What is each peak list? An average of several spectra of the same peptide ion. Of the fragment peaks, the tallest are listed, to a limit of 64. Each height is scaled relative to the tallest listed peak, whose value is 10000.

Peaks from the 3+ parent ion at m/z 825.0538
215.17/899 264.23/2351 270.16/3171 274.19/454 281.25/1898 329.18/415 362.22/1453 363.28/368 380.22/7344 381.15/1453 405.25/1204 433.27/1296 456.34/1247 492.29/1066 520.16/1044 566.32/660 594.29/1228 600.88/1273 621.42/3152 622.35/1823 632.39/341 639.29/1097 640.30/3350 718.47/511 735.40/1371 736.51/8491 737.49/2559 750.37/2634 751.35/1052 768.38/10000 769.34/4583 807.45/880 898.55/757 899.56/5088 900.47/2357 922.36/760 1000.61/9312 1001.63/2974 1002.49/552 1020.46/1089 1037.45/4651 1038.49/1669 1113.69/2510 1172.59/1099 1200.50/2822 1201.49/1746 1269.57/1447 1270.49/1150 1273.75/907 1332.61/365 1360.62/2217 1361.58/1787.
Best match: ELHMEQPGDYC[Carbamidomethyl]ITYN[Deamidated]GAL[Label:13C(6)]VQK (very strong)
PTMs: carbamidomethylation on C11, deamidation on N15 and a heavy SILAC label on L18 | Molecular formula: C101[13C]6H163N27O36S2 | Matched intensity: 76% | Backbone bonds with an ion: 13 of 20 | Protein: Sugar phosphatase YidA (yidA, P0A8Y5) | Taxon: Escherichia coli
Peak assignments: 768.38 = b6 | 1000.61 = y9 | 736.51 = y7 | 380.22 = b3 | 899.56 = y8 | 1037.45 = b9 | 769.34 = b6 13C | 640.30 = b5 | 621.42 = y6 | 1001.63 = y9 13C | 1200.50 = b10 | 750.37 = b6-H2O | 1113.69 = y10 | 900.47 = y8 13C | 1360.62 = b11 | 1361.58 = b11 13C | 1201.49 = b10 13C | 1038.49 = b9 13C | 362.22 = b3-H2O | 381.15 = b3 13C | 433.27 = b7++ | 600.88 = b10++ | 1172.59 = y20++ | 1020.46 = b9-NH3 | 1273.75 = y11 | 215.17 = a2 | 922.36 = b8 | 718.47 = y7-H2O | 363.28 = b3-H2O 13C | 1332.61 = a11

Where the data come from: This sample is of Escherichia coli origin. How were the ions fragmented? By HCD. Low-resolution MS/MS; allow 0.5 m/z on fragment masses.